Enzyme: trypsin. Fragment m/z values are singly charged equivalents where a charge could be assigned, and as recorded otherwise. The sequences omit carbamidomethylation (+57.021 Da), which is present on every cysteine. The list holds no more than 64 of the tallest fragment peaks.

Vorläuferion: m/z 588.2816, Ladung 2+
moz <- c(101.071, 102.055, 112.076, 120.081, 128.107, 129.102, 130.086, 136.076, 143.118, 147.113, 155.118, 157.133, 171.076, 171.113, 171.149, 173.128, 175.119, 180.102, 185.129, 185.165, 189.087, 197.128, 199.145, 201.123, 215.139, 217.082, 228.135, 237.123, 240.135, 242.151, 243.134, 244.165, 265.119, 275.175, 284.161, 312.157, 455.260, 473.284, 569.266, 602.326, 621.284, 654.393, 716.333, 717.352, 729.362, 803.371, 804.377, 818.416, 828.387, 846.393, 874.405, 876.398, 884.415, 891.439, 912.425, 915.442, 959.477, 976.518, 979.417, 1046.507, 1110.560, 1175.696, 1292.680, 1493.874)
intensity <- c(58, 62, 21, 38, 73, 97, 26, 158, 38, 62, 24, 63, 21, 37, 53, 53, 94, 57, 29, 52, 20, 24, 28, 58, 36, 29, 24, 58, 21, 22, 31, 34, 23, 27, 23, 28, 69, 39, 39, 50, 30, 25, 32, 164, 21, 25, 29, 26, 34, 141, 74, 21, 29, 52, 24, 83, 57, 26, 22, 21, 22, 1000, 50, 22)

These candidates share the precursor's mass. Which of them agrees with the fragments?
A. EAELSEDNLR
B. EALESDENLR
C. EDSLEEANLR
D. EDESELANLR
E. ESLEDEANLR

ESLEDEANLR, labeled E.

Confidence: firm, 99%
Annotation: 102.055: a1; 175.119: y1; 189.087: a2; 217.082: b2; 312.157: b3-18; 473.284: y4; 602.326: y5; 717.352: y6; 828.387: y7-18; 846.393: y7; 959.477: y8; 1046.507: y9